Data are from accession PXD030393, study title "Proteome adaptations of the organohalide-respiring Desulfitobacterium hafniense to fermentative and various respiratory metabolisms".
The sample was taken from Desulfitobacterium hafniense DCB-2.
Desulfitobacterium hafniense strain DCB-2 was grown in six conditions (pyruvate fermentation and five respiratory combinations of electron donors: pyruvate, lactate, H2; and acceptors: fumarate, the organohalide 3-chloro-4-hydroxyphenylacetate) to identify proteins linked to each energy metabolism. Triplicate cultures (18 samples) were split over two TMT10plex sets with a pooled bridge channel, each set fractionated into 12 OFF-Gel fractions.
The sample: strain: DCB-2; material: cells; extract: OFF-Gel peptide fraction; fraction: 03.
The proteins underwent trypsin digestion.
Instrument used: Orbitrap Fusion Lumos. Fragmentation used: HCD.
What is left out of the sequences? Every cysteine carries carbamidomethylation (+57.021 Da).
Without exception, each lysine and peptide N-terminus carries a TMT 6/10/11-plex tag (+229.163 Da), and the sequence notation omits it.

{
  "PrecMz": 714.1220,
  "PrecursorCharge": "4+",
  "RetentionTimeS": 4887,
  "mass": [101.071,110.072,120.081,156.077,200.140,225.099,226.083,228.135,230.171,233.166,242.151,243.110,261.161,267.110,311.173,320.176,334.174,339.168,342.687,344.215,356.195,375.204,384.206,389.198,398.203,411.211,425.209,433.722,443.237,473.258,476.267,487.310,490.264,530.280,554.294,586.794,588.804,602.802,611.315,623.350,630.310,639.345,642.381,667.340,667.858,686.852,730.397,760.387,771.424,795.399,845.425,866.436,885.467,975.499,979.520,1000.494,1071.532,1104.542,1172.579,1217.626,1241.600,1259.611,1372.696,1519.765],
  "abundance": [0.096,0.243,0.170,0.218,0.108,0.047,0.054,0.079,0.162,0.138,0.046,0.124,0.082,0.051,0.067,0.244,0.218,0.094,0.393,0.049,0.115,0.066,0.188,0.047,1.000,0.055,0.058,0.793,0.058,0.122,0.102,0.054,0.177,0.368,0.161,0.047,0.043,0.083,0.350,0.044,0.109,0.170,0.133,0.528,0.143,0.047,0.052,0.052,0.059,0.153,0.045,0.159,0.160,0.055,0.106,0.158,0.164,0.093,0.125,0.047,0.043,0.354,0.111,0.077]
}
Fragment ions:
y(1)+ 156.077
y(3)+ 642.381
y(4)+ 771.424
y(5)+ 885.467
y(5)++ 443.237
y(6)+ 1000.494
y(7)+ 1071.532
y(8)+ 1172.579
y(8)++ 586.794
y(9)+ 1259.611
y(9)++ 630.310
y(10)+ 1372.696
y(10)++ 686.852
y(11)+ 1519.765
y(11)++ 760.387
b(1)+ 344.215
b(2)+ 473.258
b(3)+ 530.280
b(4)+ 667.340
b(4)++ 334.174
b(5)+ 795.399
b(5)++ 398.203
b(6)+ 866.436
b(6)++ 433.722
b(7)+ 979.520
b(7)++ 490.264
b(8)++ 554.294
b(9)++ 611.315
b(10)++ 667.858
y(2)-H2O+ 267.110
y(9)-H2O+ 1241.600
b(5)-H2O++ 389.198
b(6)-NH3++ 425.209
b(9)-NH3++ 602.802
a(4)+ 639.345
int NI-CO 200.140
int NI 228.135
int IF-CO 233.166
int IQ 242.151
int QN 243.110
int IF 261.161
int IQN 356.195
int NIF 375.204
int EK 487.310
int NEKE 730.397
Q immonium 101.071
H immonium 110.072
F immonium 120.081
intact tag 230.171
Assignment: NEGHQAIQNIFISTADNEKEH
How sure: confident, 99%
Modified residues: only the fixed ones
Monoisotopic mass: 2852.4459 Da
Precursor mass error: +4.6 ppm
Intensity explained: 84%
Bond coverage: 19 of 20
From protein: Rubrerythrin (Dhaf_0382, B8G1S6)
Protein positions: 35-55
Observed mass: 2852.459 Da
Cleavage: one end was not made by the enzyme